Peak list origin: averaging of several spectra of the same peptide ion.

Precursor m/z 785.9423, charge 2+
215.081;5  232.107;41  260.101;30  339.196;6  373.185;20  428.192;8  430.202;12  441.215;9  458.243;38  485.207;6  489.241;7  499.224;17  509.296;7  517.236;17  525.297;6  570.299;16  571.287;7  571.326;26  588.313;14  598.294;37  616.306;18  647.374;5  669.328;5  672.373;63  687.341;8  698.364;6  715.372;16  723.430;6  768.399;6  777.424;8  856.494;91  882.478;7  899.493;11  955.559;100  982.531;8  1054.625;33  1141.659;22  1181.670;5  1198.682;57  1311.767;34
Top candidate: C[Carbamidomethyl]VLGSVVAITLPWR (confident, 99%)
Bonds covered: 9 of 13
Order not shown by the fragments: C1-V2, A8-I9, P12-R14
Interpreted peaks:
  232.11 a2
  260.10 b2
  373.19 b3
  430.20 b4
  441.22 y3-17
  458.24 y3
  489.24 a5
  499.22 b5-18
  517.24 b5
  571.33 y4
  588.31 a6
  598.29 b6-18
  616.31 b6
  647.37 y12-18^2
  672.37 y5
  715.37 b7
  768.40 b8-18
  777.42 prec-17^2
  856.49 y7
  899.49 b9
  955.56 y8
  982.53 b10-18
  1054.63 y9
  1141.66 y10
  1198.68 y11
  1311.77 y12

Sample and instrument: organism=Zea mays. Peptides were fragmented with CID.